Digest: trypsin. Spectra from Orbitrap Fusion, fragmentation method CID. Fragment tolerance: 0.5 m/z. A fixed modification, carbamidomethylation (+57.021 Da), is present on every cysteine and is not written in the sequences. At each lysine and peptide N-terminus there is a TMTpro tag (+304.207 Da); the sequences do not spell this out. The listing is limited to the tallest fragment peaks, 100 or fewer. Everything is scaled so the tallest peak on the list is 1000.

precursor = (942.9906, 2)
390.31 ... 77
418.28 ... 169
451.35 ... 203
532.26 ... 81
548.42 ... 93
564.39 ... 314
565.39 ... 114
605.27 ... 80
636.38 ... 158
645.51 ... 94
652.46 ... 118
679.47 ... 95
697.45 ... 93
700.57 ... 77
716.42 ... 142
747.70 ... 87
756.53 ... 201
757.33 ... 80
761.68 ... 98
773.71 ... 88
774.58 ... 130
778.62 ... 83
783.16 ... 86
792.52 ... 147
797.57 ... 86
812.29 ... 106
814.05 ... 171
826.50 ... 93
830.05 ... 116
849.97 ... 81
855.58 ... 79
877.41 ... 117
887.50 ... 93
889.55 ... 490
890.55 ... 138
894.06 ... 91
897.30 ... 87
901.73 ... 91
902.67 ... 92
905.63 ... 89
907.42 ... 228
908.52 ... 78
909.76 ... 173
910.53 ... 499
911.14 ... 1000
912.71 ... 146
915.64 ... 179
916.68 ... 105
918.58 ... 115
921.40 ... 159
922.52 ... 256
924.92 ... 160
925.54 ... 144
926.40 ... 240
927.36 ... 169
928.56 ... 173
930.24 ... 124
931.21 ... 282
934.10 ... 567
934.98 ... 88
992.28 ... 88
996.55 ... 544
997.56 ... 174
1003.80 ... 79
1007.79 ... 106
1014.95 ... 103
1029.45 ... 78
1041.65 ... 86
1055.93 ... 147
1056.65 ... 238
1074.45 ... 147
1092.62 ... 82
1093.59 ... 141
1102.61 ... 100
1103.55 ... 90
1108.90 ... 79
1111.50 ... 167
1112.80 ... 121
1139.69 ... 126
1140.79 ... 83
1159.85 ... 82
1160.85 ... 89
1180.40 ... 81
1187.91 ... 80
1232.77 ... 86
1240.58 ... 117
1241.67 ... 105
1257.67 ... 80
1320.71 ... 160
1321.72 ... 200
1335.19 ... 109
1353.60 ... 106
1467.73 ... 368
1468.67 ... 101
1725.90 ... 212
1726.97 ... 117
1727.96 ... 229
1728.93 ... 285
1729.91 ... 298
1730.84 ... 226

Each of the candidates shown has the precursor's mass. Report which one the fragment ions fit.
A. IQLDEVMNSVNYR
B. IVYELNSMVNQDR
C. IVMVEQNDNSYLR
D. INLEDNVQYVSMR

D = INLEDNVQYVSMR.

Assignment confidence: 0.99
Fragment assignments: 390.31 -> a1, 418.28 -> b1, 532.26 -> b2, 645.51 -> b3, 756.53 -> b4-18, 757.33 -> b4-18 iso1, 774.58 -> b4, 889.55 -> b5, 890.55 -> b5 iso1, 934.10 -> p-18^2, 996.55 -> y8, 997.56 -> y8 iso1, 1003.80 -> b6, 1093.59 -> y9-18, 1102.61 -> b7, 1111.50 -> y9, 1240.58 -> y10, 1241.67 -> y10 iso1, 1353.60 -> y11, 1467.73 -> y12, 1468.67 -> y12 iso1